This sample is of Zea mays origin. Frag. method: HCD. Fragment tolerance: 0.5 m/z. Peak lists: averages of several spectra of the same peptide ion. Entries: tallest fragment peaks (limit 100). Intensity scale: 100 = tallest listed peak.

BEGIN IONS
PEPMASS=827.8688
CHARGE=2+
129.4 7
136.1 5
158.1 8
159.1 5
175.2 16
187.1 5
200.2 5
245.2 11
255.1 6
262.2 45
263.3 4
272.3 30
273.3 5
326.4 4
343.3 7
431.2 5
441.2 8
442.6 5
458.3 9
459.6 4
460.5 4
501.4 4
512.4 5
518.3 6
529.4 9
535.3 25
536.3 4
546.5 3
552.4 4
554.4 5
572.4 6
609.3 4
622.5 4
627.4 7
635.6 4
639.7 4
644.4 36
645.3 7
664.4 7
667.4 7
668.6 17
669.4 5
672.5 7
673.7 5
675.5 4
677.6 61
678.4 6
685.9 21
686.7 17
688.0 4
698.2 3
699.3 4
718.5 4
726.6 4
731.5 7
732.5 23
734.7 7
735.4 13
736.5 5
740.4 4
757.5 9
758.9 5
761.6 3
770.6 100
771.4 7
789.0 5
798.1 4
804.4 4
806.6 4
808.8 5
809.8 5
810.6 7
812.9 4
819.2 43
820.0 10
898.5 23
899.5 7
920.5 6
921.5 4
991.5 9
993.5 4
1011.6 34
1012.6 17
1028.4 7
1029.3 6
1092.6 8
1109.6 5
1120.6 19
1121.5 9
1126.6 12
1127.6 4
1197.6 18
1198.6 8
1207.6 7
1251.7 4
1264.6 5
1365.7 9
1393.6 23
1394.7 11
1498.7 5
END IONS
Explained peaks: {"175.2": "y1", "262.2": "y2", "535.3": "y5", "664.4": "y6", "735.4": "y7", "898.5": "y8", "1011.6": "y9", "1126.6": "y10", "1197.6": "y11", "677.6": "y12²⁺", "770.6": "y14²⁺", "187.1": "b2", "458.3": "b4", "529.4": "b5", "644.4": "b6", "757.5": "b7", "920.5": "b8", "991.5": "b9", "1120.6": "b10", "1207.6": "b11", "1264.6": "b12", "1393.6": "b13", "158.1": "y1-NH3", "245.2": "y2-NH3", "431.2": "y4-NH3", "518.3": "y5-NH3", "993.5": "y9-H2O", "1109.6": "y10-NH3", "668.6": "y12-H2O²⁺", "441.2": "b4-NH3", "512.4": "b5-NH3", "627.4": "b6-NH3", "740.4": "b7-NH3", "501.4": "a5", "1365.7": "a13", "819.2": "parent-H2O²⁺", "136.1": "imm. Y", "536.3": "y5+i", "645.3": "b6+i", "736.5": "y7+i", "899.5": "y8+i", "921.5": "b8+i", "1012.6": "y9+i", "1121.5": "b10+i", "1127.6": "y10+i", "1198.6": "y11+i", "1394.7": "b13+i"}
Candidate: DADRADIYAESGESR 99%
PTMs: none
Formula: C66H103N21O29
Theoretical neutral mass: 1653.7231 Da
Share of listed intensity explained: 68%
Cleavages seen: 14 of 14
Protein's organism: Zea mays